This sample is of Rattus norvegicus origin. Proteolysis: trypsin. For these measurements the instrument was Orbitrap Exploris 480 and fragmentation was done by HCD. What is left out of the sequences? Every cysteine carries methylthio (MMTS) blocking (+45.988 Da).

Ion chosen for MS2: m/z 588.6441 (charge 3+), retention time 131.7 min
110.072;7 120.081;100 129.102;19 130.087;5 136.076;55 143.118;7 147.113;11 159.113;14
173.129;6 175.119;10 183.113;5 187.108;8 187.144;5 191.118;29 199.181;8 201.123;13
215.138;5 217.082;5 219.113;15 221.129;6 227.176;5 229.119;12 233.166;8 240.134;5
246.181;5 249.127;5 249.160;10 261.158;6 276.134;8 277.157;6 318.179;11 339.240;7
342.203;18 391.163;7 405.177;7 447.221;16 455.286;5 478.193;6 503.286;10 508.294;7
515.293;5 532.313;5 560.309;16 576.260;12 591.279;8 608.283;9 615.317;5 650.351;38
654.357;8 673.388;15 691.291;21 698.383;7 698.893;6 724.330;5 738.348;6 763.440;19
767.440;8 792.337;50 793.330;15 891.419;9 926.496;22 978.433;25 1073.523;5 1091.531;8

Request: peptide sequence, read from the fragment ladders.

The precursor is at m/z 588.6441, its charge is 3+, and its neutral mass is 1762.910 Da.

Take water plus a proton (19.018) as the start and read the y series from the C-terminus:
y1 147.113: +128.095 = K
y2 261.158: +114.045 = N
y3 318.179: +57.021 = G
y5 576.260: +258.081 = maybe E + E
y6 691.291: +115.031 = D
y7 792.337: +101.046 = T
y8 891.419: +99.082 = V
y9 978.433: +87.014 = S
y10 1091.531: +113.098 = L/I
Delta mass, final y ion to intact peptide (MH+): 672.39 = a gap (residues unknown)

Stepping through the b ions from the N-terminus, beginning from a proton (1.007):
b2 219.113: +218.106 = a gap that may be A + F (this step gives no order)
b4 447.221: +228.108 = a gap that may be D + L/I, or E + V, or M + P (this step gives no order)
b5 560.309: +113.088 = L/I
b6 673.388: +113.079 = L/I

Result: [gap 218.106][gap 228.108]LLLSVTD[gap 258.081]GNK, incomplete where a mass is shown. I and L are not distinguished.

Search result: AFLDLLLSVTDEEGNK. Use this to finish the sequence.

AF accounts for the 218.106 gap (calc. 218.106).
LD accounts for the 228.108 gap (calc. 228.111).
EE accounts for the 258.081 gap (calc. 258.085).
Calculated mass 1762.899 Da; observed 1762.910 Da.

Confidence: very high
Labelled peaks: {"Imm-F": 120.081, "y7": 792.337, "y12-H2O^2+": 650.351, "a2": 191.118, "y9": 978.433, "y6": 691.291, "y1-H2O": 129.102, "internal-LDL": 342.203, "b4": 447.221, "b5": 560.309, "b2": 219.113, "b6": 673.388, "internal-SV-CO": 159.113, "internal-LS": 201.123, "internal-LD": 229.119, "y5": 576.260, "y3": 318.179, "y1": 147.113, "y8": 891.419, "internal-SV": 187.108, "internal-LL-CO": 199.181, "y10": 1091.531, "internal-LS-CO": 173.129, "y2": 261.158, "internal-LDLL": 455.286, "internal-TD": 217.082, "internal-LL": 227.176, "a5": 532.313, "y10-H2O": 1073.523, "internal-LS-H2O": 183.113, "y1-NH3": 130.087}